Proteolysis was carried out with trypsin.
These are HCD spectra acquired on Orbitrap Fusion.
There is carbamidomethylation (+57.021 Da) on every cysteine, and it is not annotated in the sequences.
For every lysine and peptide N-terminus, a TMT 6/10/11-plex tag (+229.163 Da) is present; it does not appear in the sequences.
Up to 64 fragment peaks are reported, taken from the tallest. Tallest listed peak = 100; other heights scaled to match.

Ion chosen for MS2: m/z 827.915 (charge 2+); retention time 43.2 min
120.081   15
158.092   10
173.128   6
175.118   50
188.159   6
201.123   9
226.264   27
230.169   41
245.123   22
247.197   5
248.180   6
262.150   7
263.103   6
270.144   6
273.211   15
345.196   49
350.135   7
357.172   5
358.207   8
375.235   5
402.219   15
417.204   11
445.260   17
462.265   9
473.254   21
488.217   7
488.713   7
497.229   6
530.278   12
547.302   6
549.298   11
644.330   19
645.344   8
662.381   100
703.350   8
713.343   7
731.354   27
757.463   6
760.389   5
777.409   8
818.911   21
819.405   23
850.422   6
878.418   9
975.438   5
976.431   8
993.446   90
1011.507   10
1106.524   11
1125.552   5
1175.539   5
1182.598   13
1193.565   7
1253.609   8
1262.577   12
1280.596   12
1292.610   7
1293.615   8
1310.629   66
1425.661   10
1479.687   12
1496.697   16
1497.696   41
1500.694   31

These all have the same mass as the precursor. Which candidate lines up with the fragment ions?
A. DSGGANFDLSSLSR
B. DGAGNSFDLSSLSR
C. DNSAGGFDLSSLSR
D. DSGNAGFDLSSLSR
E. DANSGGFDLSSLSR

B; DGAGNSFDLSSLSR.

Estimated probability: 0.99
Labelled peaks: [(662.381, "y6"), (993.446, "b8"), (1310.629, "y13"), (175.118, "y1"), (345.196, "b1"), (230.169, "cleaved tag"), (731.354, "b6"), (819.405, "parent-NH3^2+"), (245.123, "y2-NH3"), (473.254, "b3"), (818.911, "parent-H2O^2+"), (445.260, "a3"), (120.081, "imm F"), (402.219, "b2"), (1262.577, "b11-H2O"), (530.278, "b4"), (1280.596, "b11"), (1106.524, "b9"), (549.298, "y5"), (158.092, "y1-NH3"), (1011.507, "y9"), (878.418, "b7"), (462.265, "y4"), (201.123, "internal LS"), (777.409, "y7"), (1293.615, "y13-NH3"), (358.207, "y3-NH3"), (1253.609, "y12"), (976.431, "b8-NH3"), (713.343, "b6-H2O"), (262.150, "y2"), (1292.610, "y13-H2O"), (1193.565, "b10"), (350.135, "internal SFD"), (850.422, "a7"), (263.103, "internal FD"), (173.128, "internal LS-CO"), (1175.539, "b10-H2O"), (760.389, "y7-NH3"), (975.438, "b8-H2O"), (1125.552, "y10"), (375.235, "y3")]